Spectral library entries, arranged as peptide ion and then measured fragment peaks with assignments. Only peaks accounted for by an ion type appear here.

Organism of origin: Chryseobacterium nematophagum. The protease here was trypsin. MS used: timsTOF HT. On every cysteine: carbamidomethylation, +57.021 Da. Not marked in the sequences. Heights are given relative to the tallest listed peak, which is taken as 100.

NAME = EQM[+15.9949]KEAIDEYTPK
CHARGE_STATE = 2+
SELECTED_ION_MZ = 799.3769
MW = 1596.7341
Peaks
m/z: 244.165 Int.: 2 "y2"
m/z: 508.273 Int.: 2 "y4"
m/z: 637.327 Int.: 3 "y5"
m/z: 662.278 Int.: 1 "b5"
m/z: 733.315 Int.: 1 "b6"
m/z: 752.352 Int.: 1 "y6"
m/z: 790.370 Int.: 12 "parent-H2O²⁺"
m/z: 865.432 Int.: 2 "y7"
m/z: 936.464 Int.: 1 "y8"
m/z: 1065.509 Int.: 3 "y9"
m/z: 1193.603 Int.: 3 "y10"
m/z: 1340.640 Int.: 4 "y11"
m/z: 1451.667 Int.: 2 "y12-NH3"
m/z: 1597.744 Int.: 100 "parent"
//
Probability correct: 0.99

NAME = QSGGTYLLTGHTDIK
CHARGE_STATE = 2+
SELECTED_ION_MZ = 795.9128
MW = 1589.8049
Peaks
m/z: 242.188 Int.: 3 "y2-H2O"
m/z: 260.195 Int.: 8 "y2"
m/z: 414.167 Int.: 7 "b5-NH3"
m/z: 431.182 Int.: 3 "b5"
m/z: 476.270 Int.: 6 "y4"
m/z: 577.222 Int.: 13 "b6-NH3"
m/z: 613.331 Int.: 4 "y5"
m/z: 670.352 Int.: 13 "y6"
m/z: 689.320 Int.: 5 "b7-H2O"
m/z: 690.307 Int.: 9 "b7-NH3"
m/z: 707.336 Int.: 6 "b7"
m/z: 731.880 Int.: 13 "y14²⁺"
m/z: 753.389 Int.: 4 "y7-H2O"
m/z: 771.398 Int.: 39 "y7"
m/z: 803.402 Int.: 10 "b8-NH3"
m/z: 820.409 Int.: 3 "b8"
m/z: 866.473 Int.: 5 "y8-H2O"
m/z: 884.488 Int.: 38 "y8"
m/z: 997.565 Int.: 9 "y9"
m/z: 1097.550 Int.: 3 "b11-H2O"
m/z: 1160.637 Int.: 10 "y10"
m/z: 1313.619 Int.: 15 "b13-H2O"
m/z: 1331.622 Int.: 4 "b13"
m/z: 1375.723 Int.: 13 "y13"
m/z: 1444.707 Int.: 7 "b14"
m/z: 1590.818 Int.: 100 "parent"
//
Probability correct: 0.99

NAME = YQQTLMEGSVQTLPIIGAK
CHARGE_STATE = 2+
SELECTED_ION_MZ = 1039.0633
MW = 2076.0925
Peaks
m/z: 275.177 Int.: 3 "y3"
m/z: 388.257 Int.: 2 "y4"
m/z: 420.185 Int.: 9 "b3"
m/z: 503.224 Int.: 4 "b4-H2O"
m/z: 504.210 Int.: 4 "b4-NH3"
m/z: 521.231 Int.: 4 "b4"
m/z: 598.393 Int.: 51 "y6"
m/z: 606.330 Int.: 7 "a5"
m/z: 616.311 Int.: 13 "b5-H2O"
m/z: 634.322 Int.: 18 "b5"
m/z: 711.477 Int.: 10 "y7"
m/z: 747.358 Int.: 2 "b6-H2O"
m/z: 765.353 Int.: 15 "b6"
m/z: 812.524 Int.: 11 "y8"
m/z: 829.461 Int.: 2 "y16²⁺"
m/z: 866.405 Int.: 3 "a7"
m/z: 876.398 Int.: 2 "b7-H2O"
m/z: 877.384 Int.: 2 "b7-NH3"
m/z: 884.489 Int.: 2 "y17-H2O²⁺"
m/z: 884.986 Int.: 3 "y17-NH3²⁺"
m/z: 894.408 Int.: 13 "b7"
m/z: 940.583 Int.: 17 "y9"
m/z: 951.431 Int.: 3 "b8"
m/z: 1119.522 Int.: 5 "b10-H2O"
m/z: 1126.686 Int.: 6 "y11"
m/z: 1137.525 Int.: 7 "b10"
m/z: 1183.708 Int.: 22 "y12"
m/z: 1312.751 Int.: 13 "y13"
m/z: 1366.632 Int.: 3 "b12"
m/z: 1443.780 Int.: 12 "y14"
m/z: 1461.700 Int.: 5 "b13-H2O"
m/z: 1479.721 Int.: 4 "b13"
m/z: 1785.976 Int.: 12 "y17"
m/z: 1914.038 Int.: 4 "y18"
m/z: 2077.104 Int.: 100 "parent"
//
Probability correct: 0.99